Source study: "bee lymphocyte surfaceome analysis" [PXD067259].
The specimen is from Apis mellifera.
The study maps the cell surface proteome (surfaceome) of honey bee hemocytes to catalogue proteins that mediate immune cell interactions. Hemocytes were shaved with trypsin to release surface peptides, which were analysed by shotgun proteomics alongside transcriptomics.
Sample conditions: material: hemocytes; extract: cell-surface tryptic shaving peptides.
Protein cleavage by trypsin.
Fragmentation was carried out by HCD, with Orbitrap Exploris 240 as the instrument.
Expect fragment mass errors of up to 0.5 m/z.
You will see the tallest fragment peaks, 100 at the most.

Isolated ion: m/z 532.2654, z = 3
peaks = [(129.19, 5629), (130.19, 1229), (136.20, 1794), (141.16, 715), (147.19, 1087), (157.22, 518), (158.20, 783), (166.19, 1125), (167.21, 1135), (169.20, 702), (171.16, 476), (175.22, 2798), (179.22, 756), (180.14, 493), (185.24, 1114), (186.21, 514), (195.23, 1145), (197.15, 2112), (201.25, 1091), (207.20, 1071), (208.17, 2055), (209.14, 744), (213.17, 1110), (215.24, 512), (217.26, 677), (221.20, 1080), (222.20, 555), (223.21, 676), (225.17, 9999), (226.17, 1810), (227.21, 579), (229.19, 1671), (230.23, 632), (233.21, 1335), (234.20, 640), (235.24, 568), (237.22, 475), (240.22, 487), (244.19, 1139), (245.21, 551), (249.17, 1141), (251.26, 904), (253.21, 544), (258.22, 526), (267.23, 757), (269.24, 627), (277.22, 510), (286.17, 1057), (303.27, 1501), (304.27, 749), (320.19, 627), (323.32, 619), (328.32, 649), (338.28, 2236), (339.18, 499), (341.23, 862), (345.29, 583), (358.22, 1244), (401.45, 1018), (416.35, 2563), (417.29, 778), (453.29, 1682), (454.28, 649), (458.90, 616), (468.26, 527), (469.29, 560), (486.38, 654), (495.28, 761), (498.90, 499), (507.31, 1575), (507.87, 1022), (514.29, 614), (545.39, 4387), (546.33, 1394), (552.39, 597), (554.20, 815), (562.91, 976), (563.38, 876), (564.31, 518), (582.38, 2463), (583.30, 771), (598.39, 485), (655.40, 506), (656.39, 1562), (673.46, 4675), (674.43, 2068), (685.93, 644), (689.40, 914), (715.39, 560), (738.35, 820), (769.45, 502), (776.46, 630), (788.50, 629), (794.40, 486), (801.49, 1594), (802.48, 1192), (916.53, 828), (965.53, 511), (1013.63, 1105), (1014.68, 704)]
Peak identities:
y1 +R: 175.22
y2 +Q: 303.27
y3 +I: 416.35
y4 +E: 545.39
y5 +Q: 673.46
y6 +K: 801.49
y6++: 401.45
y7 +D: 916.53
y7++: 458.90
y8 +P: 1013.63
y8++: 507.31
y11++ +LDE: 685.93
b2 +SH: 225.17
b3 +L: 338.28
b4 +D: 453.29
b5 +E: 582.38
b7 +PD: 794.40
y1-H2O: 157.22
y1-NH3: 158.20
y5-H2O: 655.40
y5-NH3: 656.39
y9-H2O++: 562.91
b2-H2O: 207.20
a2: 197.15
y3 M+1: 417.29
b4 M+1: 454.28
y4 M+1: 546.33
b5 M+1: 583.30
y5 M+1: 674.43
y8 M+1: 1014.68
Candidate: SHLDEPDKQEIQR
Probability correct: 99%
Precursor mass error: -0.2 ppm | Backbone bonds with an ion: 11 of 12 | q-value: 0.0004 | Protein match: Aconitate hydratase, mitochondrial (408446, A0A7M7R2P2) | Cleavage: one end was not made by the enzyme | Order not fixed by the main ion series: S1-H2